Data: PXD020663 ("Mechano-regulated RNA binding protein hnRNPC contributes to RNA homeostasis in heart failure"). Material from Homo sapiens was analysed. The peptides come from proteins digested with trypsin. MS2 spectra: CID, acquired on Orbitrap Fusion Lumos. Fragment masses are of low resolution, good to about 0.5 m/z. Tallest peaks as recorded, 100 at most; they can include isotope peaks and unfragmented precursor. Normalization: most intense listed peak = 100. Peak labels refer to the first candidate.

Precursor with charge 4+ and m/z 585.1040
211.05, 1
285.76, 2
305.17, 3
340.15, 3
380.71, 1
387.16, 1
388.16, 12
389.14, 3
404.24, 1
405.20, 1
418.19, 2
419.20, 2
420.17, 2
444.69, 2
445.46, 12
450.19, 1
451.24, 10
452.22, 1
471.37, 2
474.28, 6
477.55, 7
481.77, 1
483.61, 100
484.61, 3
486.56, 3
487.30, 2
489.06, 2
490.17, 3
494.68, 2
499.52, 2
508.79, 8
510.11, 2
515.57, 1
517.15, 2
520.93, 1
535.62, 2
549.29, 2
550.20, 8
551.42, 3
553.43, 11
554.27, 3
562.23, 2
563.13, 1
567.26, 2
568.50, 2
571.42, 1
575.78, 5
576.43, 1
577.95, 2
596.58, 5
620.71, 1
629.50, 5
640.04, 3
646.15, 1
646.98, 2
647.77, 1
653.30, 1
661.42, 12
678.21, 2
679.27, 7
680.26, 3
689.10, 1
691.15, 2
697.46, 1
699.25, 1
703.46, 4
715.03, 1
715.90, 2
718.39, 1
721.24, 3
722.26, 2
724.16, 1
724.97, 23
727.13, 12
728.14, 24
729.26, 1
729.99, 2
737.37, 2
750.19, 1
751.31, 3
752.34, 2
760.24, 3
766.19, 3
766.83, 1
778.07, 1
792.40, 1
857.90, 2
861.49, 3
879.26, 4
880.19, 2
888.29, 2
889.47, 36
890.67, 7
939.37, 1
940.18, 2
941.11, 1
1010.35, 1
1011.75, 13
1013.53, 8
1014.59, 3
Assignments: 451.24 y_1 +K(+304.21); 679.27 y_3 +EV; 889.47 y_5 +PI; 445.46 y_5++; 661.42 y_6++ +K(+304.21); 729.99 y_7++ +H; 879.26 b_6; 508.79 b_7++ +H; 724.97 b_8++ +K(+304.21); 483.61 b_8+++; 760.24 b_5-H2O; 452.22 y_1 M+1; 680.26 y_3 M+1; 880.19 b_6 M+1
Interpretation: (+304.21)-DSALSTHK(+304.21)PIEVK(+304.21)
Confidence: very high, 99%
Close rivals: none
Calculated monoisotopic mass: 2336.3885 Da; Intensity explained: 46%; Bond coverage: 5 of 12; Measured neutral mass: 2336.387 Da